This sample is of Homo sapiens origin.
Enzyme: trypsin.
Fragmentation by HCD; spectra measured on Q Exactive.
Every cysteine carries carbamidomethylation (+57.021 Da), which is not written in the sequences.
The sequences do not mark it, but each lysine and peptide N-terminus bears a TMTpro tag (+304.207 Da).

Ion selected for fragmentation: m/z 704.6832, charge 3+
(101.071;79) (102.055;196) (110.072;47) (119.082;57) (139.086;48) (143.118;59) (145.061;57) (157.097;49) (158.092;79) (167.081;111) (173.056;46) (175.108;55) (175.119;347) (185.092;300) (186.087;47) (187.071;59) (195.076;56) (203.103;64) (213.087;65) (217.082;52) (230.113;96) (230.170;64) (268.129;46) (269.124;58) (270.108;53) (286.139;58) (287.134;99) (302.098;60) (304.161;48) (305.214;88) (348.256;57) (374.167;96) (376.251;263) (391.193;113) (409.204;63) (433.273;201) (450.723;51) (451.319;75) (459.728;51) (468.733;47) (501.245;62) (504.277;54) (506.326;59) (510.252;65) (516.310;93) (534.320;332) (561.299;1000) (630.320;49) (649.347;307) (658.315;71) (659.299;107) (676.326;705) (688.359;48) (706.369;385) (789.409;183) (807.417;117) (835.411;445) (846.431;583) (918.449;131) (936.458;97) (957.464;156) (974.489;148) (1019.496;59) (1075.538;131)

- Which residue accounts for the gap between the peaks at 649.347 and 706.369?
  The difference is 57.022, which corresponds to glycine (G), residue mass 57.021.

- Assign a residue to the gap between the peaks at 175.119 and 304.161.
  Peak-to-peak difference 129.042; matches glutamate (E), residue mass 129.043.

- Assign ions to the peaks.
  175.12 -> y1 +R | 304.16 -> y2 +E | 391.19 -> y3 +S | 504.28 -> y4 +L | 561.30 -> y5 +G | 676.33 -> y6 +D | 789.41 -> y7 +L | 846.43 -> y8 +G | 974.49 -> y9 +Q | 1075.54 -> y10 +T | 376.25 -> b1 +A | 433.27 -> b2 +G | 534.32 -> b3 +T | 649.35 -> b4 +D | 706.37 -> b5 +G | 835.41 -> b6 +E | 936.46 -> b7 +T | 158.09 -> y1-NH3 | 287.13 -> y2-NH3 | 374.17 -> y3-NH3 | 658.32 -> y6-H2O | 659.30 -> y6-NH3 | 957.46 -> y9-NH3 | 630.32 -> y12-H2O(2+) | 516.31 -> b3-H2O | 688.36 -> b5-H2O | 918.45 -> b7-H2O | 1019.50 -> b8-H2O | 348.26 -> a1 | 506.33 -> a3 | 807.42 -> a6 | 145.06 -> int DG-CO | 173.06 -> int DG | 175.11 -> int TT-CO | 185.09 -> int TT-H2O | 186.09 -> int QG | 187.07 -> int GE | 203.10 -> int TT | 217.08 -> int TD | 230.11 -> int TQ | 286.14 -> int GLD | 302.10 -> int DGE | 101.07 -> immonium Q | 102.06 -> immonium E | 305.21 -> cleaved tag

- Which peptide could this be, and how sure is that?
  #1 AGTDGETTTQGLDGLSER, 99%

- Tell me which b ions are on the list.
  b1, b2, b3, b4, b5, b6 and b7.

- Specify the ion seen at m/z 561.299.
  m/z 561.299 is identified as y5, representing the last 5 residues (GLSER), charge 1+.

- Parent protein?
  Fructose-bisphosphate aldolase C (ALDOC, P09972), residues 117 to 134.